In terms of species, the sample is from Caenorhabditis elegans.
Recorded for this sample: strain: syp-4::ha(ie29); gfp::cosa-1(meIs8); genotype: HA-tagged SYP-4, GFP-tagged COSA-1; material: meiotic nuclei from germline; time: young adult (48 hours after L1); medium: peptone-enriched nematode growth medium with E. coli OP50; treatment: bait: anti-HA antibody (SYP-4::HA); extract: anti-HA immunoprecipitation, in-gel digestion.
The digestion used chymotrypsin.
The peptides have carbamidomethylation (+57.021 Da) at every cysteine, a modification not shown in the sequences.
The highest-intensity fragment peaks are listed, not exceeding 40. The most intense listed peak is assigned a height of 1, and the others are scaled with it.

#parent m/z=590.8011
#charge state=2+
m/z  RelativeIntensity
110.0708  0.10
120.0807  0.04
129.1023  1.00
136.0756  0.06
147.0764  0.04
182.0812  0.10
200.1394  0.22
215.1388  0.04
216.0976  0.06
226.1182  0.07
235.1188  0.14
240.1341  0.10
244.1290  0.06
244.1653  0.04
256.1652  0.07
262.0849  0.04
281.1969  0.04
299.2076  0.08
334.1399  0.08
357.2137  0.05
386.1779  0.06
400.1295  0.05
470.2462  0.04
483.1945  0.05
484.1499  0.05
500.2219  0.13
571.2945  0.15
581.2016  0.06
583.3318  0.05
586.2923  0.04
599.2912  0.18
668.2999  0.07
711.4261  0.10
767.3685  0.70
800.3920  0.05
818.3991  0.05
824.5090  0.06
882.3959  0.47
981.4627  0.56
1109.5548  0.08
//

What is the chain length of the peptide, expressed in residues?
Peptide length = 10 residues.

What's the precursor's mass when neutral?
1179.588 Da, calculated as (m/z − 1.00728) × 2.

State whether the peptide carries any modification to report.
No, none.

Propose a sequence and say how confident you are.
AKVDVRNESY (0.99)

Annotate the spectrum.
y6	767.37
y8	981.46
y7	882.40
b2	200.14
y1	182.08
y9	1109.55
b3	299.21
y5	668.30
imm Y	136.08
b3-18	281.20

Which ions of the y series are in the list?
y1, y5, y6, y7, y8 and y9.